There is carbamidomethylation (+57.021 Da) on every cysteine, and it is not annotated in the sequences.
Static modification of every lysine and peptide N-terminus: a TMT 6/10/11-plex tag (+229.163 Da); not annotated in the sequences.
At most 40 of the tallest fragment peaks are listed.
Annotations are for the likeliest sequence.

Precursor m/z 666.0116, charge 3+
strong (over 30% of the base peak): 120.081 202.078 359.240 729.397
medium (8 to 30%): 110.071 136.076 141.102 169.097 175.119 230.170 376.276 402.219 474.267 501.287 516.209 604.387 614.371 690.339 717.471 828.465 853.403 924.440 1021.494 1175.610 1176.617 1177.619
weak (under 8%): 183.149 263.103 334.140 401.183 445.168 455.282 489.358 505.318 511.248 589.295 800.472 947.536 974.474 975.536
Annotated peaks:
175.119,y1 +R
359.240,y3 +AI
474.267,y4 +N[Deamidated]
589.295,y5 +D
690.339,y6 +T
853.403,y7 +Y
924.440,y8 +A
1021.494,y9 +P
511.248,y9²⁺
402.219,b2 +GD
501.287,b3 +V
614.371,b4 +I
729.397,b5 +D
828.465,b6 +V
975.536,b7 +F
800.472,a6
947.536,a7
141.102,int PA-CO
169.097,int PA
120.081,immonium F
136.076,immonium Y
230.170,intact tag
Possible sequences:
#1 GDVIDVFPAYTDN[Deamidated]AIR 99%
Modified residues: deamidation on N13
Formula: C87[13C]4H139N20[15N]O29
Theoretical neutral mass: 1995.0152 Da
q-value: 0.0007
Protein match: UvrABC system protein B (uvrB, A0A411DPH1)
Measured neutral mass: 1995.013 Da
Order taken from the database: G1-D2, A14-I15

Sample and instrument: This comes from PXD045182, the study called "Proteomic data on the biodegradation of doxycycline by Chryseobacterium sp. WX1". Organism(s): Chryseobacterium sp. P567. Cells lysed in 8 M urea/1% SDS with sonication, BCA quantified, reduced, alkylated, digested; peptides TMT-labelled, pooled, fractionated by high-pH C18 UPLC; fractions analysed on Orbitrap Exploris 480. The sample: strain: WX1; material: cells; time: 24 h; medium: doxycycline degradation medium. Peptides were generated by digestion with trypsin. Note that the data were acquired on Orbitrap Exploris 480 with HCD fragmentation.